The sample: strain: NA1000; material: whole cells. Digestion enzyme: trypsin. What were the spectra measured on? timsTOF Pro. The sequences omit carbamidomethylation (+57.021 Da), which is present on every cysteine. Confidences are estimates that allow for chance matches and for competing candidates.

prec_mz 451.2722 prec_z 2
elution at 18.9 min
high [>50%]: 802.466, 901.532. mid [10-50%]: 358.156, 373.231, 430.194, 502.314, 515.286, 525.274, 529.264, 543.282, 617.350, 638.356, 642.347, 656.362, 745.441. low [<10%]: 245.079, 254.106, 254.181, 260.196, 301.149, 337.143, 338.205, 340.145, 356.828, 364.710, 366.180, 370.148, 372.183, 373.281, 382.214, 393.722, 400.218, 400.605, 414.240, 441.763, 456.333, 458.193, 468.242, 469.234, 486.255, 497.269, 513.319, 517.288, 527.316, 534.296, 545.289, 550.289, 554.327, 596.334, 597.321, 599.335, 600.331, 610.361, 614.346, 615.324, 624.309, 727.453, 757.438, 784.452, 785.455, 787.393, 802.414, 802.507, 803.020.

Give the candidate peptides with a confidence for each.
{"VGKDELLK": "secure, 99%"}

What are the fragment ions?
y2 +LK (260.196), y3 +L (373.281), y4 +E (502.314), y5 +D (617.350), y6 +K (745.441), y6++ (373.231), y7 +G (802.466), b4 (400.218), b5 +E (529.264), b6 +L (642.347), y5-H2O (599.335), y5-NH3 (600.331), y6-NH3++ (364.710), y7-H2O (784.452), y7-NH3 (785.455), b4-H2O (382.214), a6 (614.346), precursor (901.532), internal GKD (301.149), internal GKDE (430.194), internal KDEL (486.255)